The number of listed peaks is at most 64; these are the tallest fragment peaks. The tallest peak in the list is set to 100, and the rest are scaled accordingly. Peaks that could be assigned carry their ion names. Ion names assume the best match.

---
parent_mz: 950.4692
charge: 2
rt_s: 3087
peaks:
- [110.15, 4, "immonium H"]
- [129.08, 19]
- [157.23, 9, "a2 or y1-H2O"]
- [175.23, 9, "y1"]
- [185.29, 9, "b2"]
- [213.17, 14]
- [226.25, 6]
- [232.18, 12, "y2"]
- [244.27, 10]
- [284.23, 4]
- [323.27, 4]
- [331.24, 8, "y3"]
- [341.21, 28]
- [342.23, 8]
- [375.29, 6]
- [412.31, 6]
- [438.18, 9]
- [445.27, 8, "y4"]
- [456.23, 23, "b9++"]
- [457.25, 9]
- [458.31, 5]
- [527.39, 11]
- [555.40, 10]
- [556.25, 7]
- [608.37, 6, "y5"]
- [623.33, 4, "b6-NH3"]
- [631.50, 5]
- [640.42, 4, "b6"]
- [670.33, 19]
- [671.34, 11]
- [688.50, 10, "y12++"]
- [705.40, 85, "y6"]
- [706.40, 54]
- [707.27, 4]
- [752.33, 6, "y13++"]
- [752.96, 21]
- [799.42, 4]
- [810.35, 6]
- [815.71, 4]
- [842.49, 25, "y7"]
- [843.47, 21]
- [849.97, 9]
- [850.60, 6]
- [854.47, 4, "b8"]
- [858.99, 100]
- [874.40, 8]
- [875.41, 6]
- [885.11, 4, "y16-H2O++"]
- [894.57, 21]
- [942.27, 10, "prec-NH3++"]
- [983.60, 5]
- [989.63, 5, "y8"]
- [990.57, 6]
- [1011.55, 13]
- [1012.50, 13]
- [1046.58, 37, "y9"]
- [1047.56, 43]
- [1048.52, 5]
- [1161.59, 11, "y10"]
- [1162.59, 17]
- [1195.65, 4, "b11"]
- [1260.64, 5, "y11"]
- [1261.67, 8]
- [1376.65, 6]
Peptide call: IAPDKDVDGFHPYNVGR 99%
Mods: none
Calculated mass: 1898.9275 Da
Mass error: -1.9 ppm
Matched intensity: 35%
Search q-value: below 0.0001
Measured neutral mass: 1898.924 Da

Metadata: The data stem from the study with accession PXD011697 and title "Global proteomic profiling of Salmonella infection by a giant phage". Sample conditions: organism: Salmonella enterica serovar Typhimurium; material: cells; medium: M9CA medium with glucose. Cleaved with trypsin. MS used: Orbitrap Fusion Lumos. Fragment m/z values are accurate only to about 0.5.